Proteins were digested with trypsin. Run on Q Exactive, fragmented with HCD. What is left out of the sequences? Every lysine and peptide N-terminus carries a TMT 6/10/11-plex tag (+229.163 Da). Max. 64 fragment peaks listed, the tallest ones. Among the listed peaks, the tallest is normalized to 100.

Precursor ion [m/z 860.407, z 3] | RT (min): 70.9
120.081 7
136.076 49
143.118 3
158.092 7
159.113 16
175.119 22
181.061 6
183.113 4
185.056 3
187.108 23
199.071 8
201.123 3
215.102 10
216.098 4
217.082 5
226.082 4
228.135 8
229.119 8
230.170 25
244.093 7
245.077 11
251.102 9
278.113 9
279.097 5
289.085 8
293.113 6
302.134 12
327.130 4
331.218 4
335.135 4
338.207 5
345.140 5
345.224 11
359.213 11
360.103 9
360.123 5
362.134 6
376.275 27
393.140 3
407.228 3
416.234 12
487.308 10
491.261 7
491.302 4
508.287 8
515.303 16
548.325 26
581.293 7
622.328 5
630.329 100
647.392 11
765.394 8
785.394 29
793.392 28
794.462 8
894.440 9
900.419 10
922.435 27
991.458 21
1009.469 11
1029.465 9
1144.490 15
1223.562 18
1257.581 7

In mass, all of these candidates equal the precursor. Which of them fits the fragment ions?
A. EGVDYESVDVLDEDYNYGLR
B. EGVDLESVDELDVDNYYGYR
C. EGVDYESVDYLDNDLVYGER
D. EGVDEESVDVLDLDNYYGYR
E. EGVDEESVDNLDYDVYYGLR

Candidate A.

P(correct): 99%
Assignments:
| m/z | ion |
|---|---|
| 136.076 | immonium Y |
| 158.092 | y1-NH3 |
| 159.113 | int. SV-CO |
| 175.119 | y1 |
| 187.108 | int. SV |
| 199.071 | int. ES-H2O |
| 201.123 | int. LD-CO |
| 215.102 | int. VD |
| 217.082 | int. ES |
| 229.119 | int. LD |
| 230.170 | intact tag |
| 245.077 | int. DE |
| 251.102 | int. DY-CO |
| 278.113 | int. YN |
| 279.097 | int. DY |
| 293.113 | int. YE |
| 302.134 | int. SVD |
| 331.218 | a1 |
| 335.135 | int. NYG |
| 345.224 | y3 |
| 359.213 | b1 |
| 360.103 | int. DED |
| 393.140 | int. DYN |
| 416.234 | b2 |
| 487.308 | a3 |
| 491.261 | y4-NH3 |
| 508.287 | y4 |
| 515.303 | b3 |
| 622.328 | y5 |
| 630.329 | b4 |
| 765.394 | a5 |
| 785.394 | y6 |
| 793.392 | b5 |
| 894.440 | a6 |
| 900.419 | y7 |
| 922.435 | b6 |
| 991.458 | b7-H2O |
| 1009.469 | b7 |
| 1029.465 | y8 |
| 1144.490 | y9 |
| 1223.562 | b9 |
| 1257.581 | y10 |